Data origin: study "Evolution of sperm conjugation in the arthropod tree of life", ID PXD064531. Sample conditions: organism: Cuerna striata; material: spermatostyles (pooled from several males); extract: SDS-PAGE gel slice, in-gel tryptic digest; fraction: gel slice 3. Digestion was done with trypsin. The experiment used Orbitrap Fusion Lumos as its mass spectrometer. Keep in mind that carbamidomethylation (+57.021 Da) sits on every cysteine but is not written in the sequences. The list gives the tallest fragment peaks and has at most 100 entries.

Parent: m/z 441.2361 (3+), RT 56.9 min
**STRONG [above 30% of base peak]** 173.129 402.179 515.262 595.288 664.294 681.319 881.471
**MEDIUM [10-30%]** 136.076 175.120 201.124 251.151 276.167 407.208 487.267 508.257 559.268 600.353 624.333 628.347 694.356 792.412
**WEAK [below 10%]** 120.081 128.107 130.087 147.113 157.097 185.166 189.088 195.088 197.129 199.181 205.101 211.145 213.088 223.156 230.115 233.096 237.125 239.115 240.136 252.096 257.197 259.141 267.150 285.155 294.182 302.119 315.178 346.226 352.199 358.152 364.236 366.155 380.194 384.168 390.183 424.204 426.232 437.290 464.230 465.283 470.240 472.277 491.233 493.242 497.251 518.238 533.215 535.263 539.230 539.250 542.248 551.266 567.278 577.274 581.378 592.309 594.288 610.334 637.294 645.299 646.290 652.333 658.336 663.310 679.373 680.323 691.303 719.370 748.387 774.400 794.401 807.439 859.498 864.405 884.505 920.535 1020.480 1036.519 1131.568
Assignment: YTHLIVSTMTR
Certainty: near certain, 99%
Mods: none | Precursor mass error: +0.4 ppm | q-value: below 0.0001 | Protein: Serine/threonine-protein phosphatase PGAM5, mitochondrial (g.17149, A0A1B6EXN2) | Position in protein: 129-139
Fragment ions: 175.120: y1, 276.167: y2, 407.208: y3, 508.257: y4, 595.288: y5, 694.356: y6, 807.439: y7, 402.179: b3, 515.262: b4, 628.347: b5, 259.141: y2-NH3, 390.183: y3-NH3, 491.233: y4-NH3, 577.274: y5-H2O, 384.168: b3-H2O, 497.251: b4-H2O, 610.334: b5-H2O, 237.125: a2, 487.267: a4, 600.353: a5, 352.199: internal THL, 364.236: internal HLI, 465.283: internal THLI, 136.076: imm Y